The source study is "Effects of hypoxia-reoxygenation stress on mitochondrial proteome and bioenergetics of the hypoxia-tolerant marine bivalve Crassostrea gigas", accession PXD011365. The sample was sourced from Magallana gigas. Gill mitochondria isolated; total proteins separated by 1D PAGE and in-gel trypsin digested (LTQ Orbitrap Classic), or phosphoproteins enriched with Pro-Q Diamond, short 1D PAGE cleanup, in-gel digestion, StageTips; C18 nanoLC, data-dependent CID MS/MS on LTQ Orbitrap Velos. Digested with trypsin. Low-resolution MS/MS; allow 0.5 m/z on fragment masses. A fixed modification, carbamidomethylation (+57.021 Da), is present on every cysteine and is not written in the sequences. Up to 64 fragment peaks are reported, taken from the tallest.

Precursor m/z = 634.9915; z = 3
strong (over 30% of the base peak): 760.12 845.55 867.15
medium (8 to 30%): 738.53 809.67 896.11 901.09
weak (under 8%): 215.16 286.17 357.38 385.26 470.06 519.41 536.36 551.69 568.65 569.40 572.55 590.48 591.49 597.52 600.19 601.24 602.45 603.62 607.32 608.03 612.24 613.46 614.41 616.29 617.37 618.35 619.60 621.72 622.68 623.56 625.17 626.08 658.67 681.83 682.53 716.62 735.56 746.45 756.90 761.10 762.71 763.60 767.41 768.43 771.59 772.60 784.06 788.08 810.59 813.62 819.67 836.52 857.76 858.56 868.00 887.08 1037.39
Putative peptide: GIDVSDITHVVNFDFPK
P(correct): 0.99
Chemical formula: C87H131N21O27
Theoretical neutral mass: 1901.9523 Da
Mass error: +0.2 ppm
Explained intensity: 47%
Bonds covered: 9 of 16
Precursor neutral mass: 1901.953 Da
Fragment ions:
ion	m/z
y6	767.41
y10^2+	602.45
y12^2+	716.62
y13^2+	760.12
y14^2+	809.67
y15^2+	867.15
b3	286.17
b9^2+	470.06
b10^2+	519.41
b12^2+	626.08
y6 iso1	768.43